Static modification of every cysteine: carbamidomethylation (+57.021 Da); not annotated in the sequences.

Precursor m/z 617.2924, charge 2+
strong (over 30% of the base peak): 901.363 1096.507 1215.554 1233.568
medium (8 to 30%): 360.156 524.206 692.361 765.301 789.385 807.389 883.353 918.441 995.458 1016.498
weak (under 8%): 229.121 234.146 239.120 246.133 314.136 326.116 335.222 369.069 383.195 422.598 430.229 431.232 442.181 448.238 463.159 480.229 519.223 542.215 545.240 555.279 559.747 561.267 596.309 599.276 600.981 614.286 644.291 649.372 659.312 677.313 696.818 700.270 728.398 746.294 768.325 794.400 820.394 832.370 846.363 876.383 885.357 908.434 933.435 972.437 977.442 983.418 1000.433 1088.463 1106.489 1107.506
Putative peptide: HTSDTPFDVSK - very strong
Modified residues: none; Chemical formula: C53H80N14O20; Calculated monoisotopic mass: 1232.5673 Da; Matched intensity: 54%; Protein's organism: Escherichia coli
Ions assigned: 1233.57: parent | 901.36: b8 | 1096.51: y10 | 995.46: y9 | 360.16: PFD internal | 692.36: y6 | 524.21: b5-H2O | 883.35: b8-H2O | 908.43: y8 | 448.24: y4 | 768.33: b7-H2O | 977.44: y9-H2O | 542.22: b5 | 234.15: y2 | 314.14: DTP internal | 1000.43: b9 | 972.44: a9 | 430.23: y4-H2O | 442.18: b8-H2O^2+

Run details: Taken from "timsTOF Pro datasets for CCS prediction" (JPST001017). Sample origin: Escherichia coli. Tryptic digest of E. coli proteins, SCX StageTip fractionation, LC-MS/MS on timsTOF Pro with trapped ion mobility. The sample: run type: fraction series; extract: tryptic digest, SCX StageTip fractionation; fraction: SCX fraction 2. Proteins were cut into peptides with trypsin. The instrument was timsTOF Pro.